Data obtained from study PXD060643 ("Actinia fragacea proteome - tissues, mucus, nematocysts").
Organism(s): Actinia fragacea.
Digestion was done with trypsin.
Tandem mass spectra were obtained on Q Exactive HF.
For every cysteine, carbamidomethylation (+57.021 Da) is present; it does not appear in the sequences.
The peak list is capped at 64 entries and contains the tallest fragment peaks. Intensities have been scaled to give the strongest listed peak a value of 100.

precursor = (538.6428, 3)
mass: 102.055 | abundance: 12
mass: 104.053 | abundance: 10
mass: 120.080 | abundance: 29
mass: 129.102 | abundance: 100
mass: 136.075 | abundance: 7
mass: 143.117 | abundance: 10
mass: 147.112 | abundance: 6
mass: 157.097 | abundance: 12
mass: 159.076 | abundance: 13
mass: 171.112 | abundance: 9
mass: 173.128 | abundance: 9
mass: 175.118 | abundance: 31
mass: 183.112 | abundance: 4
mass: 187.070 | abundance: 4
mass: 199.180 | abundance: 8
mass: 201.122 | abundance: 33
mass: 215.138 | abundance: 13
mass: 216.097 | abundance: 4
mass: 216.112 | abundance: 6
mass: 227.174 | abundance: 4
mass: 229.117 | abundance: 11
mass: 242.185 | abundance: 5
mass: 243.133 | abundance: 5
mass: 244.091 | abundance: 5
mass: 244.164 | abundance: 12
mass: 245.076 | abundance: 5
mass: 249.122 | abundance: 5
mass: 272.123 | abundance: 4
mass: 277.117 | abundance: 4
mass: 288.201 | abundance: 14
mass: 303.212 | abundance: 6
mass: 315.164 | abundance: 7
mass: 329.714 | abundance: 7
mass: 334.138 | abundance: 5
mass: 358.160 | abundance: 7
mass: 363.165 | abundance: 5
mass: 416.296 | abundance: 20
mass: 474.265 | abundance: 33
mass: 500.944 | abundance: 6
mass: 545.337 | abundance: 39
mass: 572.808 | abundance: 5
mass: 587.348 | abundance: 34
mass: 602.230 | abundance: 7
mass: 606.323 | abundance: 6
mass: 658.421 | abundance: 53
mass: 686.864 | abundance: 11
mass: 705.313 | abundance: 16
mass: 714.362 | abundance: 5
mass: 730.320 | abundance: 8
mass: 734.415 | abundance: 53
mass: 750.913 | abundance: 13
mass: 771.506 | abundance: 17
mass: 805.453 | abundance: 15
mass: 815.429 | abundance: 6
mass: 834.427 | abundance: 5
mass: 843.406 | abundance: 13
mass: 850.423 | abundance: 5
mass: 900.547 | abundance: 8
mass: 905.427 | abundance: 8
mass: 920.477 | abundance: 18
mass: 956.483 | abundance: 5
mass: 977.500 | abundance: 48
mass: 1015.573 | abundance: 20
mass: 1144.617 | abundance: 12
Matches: no peptide assigned